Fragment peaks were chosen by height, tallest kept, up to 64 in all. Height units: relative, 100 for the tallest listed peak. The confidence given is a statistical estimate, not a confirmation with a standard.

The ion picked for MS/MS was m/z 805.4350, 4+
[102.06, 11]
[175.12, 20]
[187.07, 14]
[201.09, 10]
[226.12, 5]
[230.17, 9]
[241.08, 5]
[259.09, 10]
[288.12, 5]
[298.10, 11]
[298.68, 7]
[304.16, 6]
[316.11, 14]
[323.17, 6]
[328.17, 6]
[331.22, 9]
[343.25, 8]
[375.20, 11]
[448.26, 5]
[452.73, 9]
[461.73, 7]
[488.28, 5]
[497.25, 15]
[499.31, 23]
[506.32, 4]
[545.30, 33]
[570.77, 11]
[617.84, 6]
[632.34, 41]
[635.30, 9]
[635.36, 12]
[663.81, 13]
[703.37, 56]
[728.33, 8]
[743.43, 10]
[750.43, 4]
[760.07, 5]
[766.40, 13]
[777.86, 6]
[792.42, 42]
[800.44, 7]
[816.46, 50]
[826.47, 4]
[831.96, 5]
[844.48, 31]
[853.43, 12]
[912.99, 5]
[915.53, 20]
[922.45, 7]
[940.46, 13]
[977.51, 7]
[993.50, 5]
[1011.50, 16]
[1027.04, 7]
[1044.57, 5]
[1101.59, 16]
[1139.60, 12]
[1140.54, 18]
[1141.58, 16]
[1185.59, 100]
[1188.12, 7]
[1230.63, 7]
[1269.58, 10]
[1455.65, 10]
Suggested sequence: [TMT6plex]-TPAPFTPPQVEYYK[TMT6plex]PGAEDVVEAVR
Confidence: high
Other contenders: -
Monoisotopic mass: 3217.7065 Da | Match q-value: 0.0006 | Observed mass: 3217.711 Da | Peptide ends: one end was not made by the enzyme
Explained peaks:
- imm(E), 102.06
- y1, 175.12
- int(PGA), 226.12
- intact tag, 230.17
- int(AED-H2O), 298.10
- int(AED), 316.11
- int(PPQ), 323.17
- b1, 331.22
- b3, 499.31
- b5, 743.43
- y18+++, 760.07
- y19+++, 792.42
- b6-H2O, 826.47
- b6, 844.48
- y14++, 912.99
- y15++, 977.51
- y16++, 1027.04
- y18++, 1139.60
- y11, 1141.58
- y19++, 1188.12

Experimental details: In terms of species, the sample is from Oceanidesulfovibrio marinus. Sample details: run type: fraction series; strain: CS1; material: cells. Peptides were produced with trypsin as the protease. MS/MS on Q Exactive Plus, fragmentation by HCD.